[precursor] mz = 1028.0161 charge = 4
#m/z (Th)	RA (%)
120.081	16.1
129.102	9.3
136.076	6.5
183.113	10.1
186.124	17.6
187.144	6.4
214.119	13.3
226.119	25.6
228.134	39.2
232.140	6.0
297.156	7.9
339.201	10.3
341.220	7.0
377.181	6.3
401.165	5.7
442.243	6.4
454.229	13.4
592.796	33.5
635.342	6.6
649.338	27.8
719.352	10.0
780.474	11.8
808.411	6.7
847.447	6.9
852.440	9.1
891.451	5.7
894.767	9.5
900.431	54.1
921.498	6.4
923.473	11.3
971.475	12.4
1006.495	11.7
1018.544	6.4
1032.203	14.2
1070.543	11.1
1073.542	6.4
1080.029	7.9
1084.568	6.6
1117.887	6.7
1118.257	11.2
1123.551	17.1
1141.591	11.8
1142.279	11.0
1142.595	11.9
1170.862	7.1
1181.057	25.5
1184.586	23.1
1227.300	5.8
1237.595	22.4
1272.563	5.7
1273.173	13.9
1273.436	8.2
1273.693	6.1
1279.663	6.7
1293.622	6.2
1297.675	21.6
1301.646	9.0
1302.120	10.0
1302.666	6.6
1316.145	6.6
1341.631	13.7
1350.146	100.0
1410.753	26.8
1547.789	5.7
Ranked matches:
1. NVYPHQIAFNLLPQIDSFTENGYTKEELKMLNEGR, 99%
Modified residues: none | Formula: C184H282N48O57S | Theoretical neutral mass: 4108.0364 Da | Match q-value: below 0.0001 | From protein: Aspartate-semialdehyde dehydrogenase (asd, B2URK5) | Residues: 187-221 | Organism: Akkermansia muciniphila
Labelled peaks:
mz,ion
120.081,imm. F
136.076,imm. Y
186.124,a2+
214.119,b2+
226.119,internal PQ
228.134,internal NL
232.140,y2+
339.201,internal LPQ
341.220,internal NLL
377.181,b3+
454.229,internal PQID
592.796,b10++
649.338,b11++
719.352,y6+
847.447,y7+
852.440,b7+
891.451,y15++
900.431,y23+++
923.473,b8+
1006.495,y17++
1070.543,b9+
1080.029,y18++
1123.551,y19++
1181.057,y20++
1184.586,b10+
1237.595,y21++
1279.663,b11-H2O+
1297.675,b11+
1341.631,y23-NH3++
1350.146,y23++
1410.753,b12+

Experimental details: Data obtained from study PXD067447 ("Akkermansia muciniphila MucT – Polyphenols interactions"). The material is from Akkermansia muciniphila ATCC BAA-835. Conditions of this sample: strain: MucT (ATCC BAA-835); material: cells; medium: basal medium; treatment: vehicle control; time: 21 h. Peptides were produced with trypsin as the protease. Note that the data were acquired on Orbitrap Exploris 480 with HCD fragmentation.